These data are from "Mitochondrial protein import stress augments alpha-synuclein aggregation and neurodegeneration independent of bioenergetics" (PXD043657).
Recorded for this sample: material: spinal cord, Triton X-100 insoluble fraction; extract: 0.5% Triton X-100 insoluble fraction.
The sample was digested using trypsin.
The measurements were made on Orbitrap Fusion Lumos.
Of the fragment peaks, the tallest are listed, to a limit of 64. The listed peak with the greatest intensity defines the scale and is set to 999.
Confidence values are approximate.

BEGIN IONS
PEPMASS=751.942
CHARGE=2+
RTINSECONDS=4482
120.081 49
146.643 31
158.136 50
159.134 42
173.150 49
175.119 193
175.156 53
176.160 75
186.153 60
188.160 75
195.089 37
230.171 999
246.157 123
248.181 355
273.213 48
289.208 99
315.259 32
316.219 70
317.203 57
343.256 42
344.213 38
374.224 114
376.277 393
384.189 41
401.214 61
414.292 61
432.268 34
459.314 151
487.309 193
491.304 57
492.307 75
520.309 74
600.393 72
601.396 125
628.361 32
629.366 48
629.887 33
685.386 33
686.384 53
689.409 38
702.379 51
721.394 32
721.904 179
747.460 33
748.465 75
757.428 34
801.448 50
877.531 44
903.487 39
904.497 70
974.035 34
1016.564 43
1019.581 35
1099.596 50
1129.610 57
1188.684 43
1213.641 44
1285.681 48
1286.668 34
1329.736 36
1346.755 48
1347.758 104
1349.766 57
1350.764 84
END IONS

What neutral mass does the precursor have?
Neutral mass: 1501.869 Da; formula: (m/z − 1.00728) × 2.

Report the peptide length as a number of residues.
Length: 10 residues.

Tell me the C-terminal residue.
K (lysine).

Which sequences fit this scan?
(tmt)-SGIIFAGHDK(tmt)
Estimated confidence: confident
Could also be: none

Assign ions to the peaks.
{"120.081": "imm. F", "230.171": "tag ion", "289.208": "a1", "317.203": "b1", "374.224": "b2", "376.277": "y1", "459.314": "a3", "487.309": "b3", "491.304": "y2", "600.393": "b4", "628.361": "y3", "685.386": "y4", "747.460": "b5", "903.487": "y6"}

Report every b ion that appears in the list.
b1, b2, b3, b4 and b5.

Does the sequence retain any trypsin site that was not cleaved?
No missed sites.

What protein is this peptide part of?
Limbic system-associated membrane protein (Lsamp, Q8BLK3), residues 68 to 77.

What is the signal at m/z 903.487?
m/z 903.487 is assigned as y6, that is, the last 6 residues (FAGHDK), charge 1+.